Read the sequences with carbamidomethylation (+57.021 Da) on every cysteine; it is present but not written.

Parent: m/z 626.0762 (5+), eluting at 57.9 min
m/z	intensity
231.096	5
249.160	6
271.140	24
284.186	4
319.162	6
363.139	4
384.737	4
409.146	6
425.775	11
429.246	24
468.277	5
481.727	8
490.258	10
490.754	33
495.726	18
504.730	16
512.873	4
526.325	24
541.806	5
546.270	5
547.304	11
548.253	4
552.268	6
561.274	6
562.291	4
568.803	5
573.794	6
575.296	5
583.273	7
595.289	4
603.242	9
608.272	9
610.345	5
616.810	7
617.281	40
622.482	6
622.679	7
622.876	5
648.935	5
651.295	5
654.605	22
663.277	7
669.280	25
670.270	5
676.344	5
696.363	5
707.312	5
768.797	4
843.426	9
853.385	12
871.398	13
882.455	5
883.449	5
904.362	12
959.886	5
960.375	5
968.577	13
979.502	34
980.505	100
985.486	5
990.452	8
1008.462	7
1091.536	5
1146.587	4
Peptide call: EGGHIVYDHLPTPSSPHESENEECVRI + a calcium ion in place of two protons (+37.947 Da) (site open) - 40%; else something unlisted - 60%
Peak labels: 363.139 is b4-H2O, 495.726 is b9-H2O++, 504.730 is b9++, 512.873 is y12+++, 547.304 is y4, 552.268 is b10-H2O++, 561.274 is b10++, 575.296 is b6-H2O, 603.242 is y15+++, 622.482 is parent-H2O^5, 622.679 is parent-NH3^5, 622.876 is parent-NH3^5 isotope, 669.280 is y17+++, 676.344 is y5, 768.797 is y12++, 853.385 is b8-H2O, 871.398 is b8, 904.362 is y15++, 990.452 is b9-H2O, 1008.462 is b9

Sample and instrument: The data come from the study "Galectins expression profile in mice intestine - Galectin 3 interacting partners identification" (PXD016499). Organism(s): Mus musculus. Sample conditions: strain: C57BL/6; material: jejunum enterocytes. For digestion, trypsin was used. Ion dissociation was performed by HCD.